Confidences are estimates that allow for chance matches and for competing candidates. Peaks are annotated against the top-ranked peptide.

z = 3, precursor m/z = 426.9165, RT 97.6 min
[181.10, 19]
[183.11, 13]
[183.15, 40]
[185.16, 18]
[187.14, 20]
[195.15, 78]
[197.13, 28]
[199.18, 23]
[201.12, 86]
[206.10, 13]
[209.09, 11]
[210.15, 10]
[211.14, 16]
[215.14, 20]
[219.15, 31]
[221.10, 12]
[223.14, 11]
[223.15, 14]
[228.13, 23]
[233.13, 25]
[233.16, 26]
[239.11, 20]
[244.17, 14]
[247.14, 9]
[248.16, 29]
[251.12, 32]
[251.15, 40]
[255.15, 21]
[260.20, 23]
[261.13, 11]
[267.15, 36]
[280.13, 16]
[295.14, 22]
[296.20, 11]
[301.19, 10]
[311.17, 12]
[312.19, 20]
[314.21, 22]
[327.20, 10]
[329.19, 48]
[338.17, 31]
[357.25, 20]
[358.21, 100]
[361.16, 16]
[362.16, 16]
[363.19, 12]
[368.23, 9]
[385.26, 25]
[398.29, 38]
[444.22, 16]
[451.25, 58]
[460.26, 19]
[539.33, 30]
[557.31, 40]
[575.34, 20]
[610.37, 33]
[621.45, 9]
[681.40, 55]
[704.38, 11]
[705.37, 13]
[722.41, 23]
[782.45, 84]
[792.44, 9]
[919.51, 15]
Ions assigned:
a2	219.15
b2	247.14
y3-NH3	368.23
y3	385.26
y9-H2O 2+	451.25
y9 2+	460.26
y5	539.33
y6	610.37
y7	681.40
y8	782.45
y9	919.51
Best hit: VFLHTAAAT(-h2o)PLR (probable)
Mods: dehydration on T9
Error: +2.5 ppm
Share of listed intensity explained: 22%
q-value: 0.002
Protein: 4-hydroxybutyrate coenzyme A transferase (cat2, Q8KGD9)
Residues: 21-32
Order taken from the database: V1-F2, A8-T9, P10-R12

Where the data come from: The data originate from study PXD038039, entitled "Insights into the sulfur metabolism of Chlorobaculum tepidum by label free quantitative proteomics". The sample material stems from Chlorobaculum tepidum TLS. Recorded for this sample: material: whole cell lysate; time: 40 hours post incubation. Proteins were digested with trypsin. Peptides were fragmented with HCD.